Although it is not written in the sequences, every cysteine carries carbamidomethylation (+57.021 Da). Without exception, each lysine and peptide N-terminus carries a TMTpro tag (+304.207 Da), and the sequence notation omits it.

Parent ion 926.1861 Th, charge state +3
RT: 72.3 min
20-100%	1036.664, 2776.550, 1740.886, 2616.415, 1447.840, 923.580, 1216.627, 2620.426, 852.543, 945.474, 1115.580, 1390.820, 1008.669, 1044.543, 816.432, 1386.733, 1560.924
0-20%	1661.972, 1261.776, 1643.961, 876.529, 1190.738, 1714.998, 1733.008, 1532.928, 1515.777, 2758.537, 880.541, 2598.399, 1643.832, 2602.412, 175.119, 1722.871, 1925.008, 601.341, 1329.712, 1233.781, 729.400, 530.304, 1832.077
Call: KDALPGAEGLTAVESQAGNLAR
Chance of being right: 99%
Could also be: -
Monoisotopic mass: 2775.5376 Da
From protein: ATP-binding cassette sub-family A member 2 (Abca2, Q9ESR9)
Position in protein: 1340-1361
Protein's organism: Rattus norvegicus
Residues whose order the peaks leave open: K1-D2, G18-A21
Annotation:
1036.664 b(4)
2776.550 p
1740.886 y(18)
1447.840 b(9)
923.580 b(3)
1216.627 y(12)
852.543 b(2)
945.474 y(9)
1115.580 y(11)
1390.820 b(8)
1008.669 a(4)
1044.543 y(10)
816.432 y(8)
1386.733 y(14)
1560.924 b(10)
1661.972 b(11)
1261.776 b(7)
1643.961 b(11)-H2O
1190.738 b(6)
1714.998 b(12)-H2O
1733.008 b(12)
1532.928 a(10)
1515.777 y(15)
1643.832 y(17)
2602.412 b(21)
175.119 y(1)
1722.871 y(18)-H2O
1925.008 y(20)
601.341 y(6)
1329.712 y(13)
1233.781 a(7)
729.400 y(7)
530.304 y(5)
1832.077 b(13)

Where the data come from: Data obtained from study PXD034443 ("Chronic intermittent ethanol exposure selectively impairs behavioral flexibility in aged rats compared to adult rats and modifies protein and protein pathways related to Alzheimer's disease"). Sample organism: Rattus norvegicus. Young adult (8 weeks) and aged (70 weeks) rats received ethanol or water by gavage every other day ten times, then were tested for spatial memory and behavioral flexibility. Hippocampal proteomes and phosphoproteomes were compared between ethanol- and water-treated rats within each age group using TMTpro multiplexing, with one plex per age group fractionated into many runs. Experimental condition: material: hippocampus; time: aged (70 weeks old at start); tmt mix: ethanol gavage and water gavage rats; fraction: 2. Digested with trypsin. MS used: Q Exactive HF.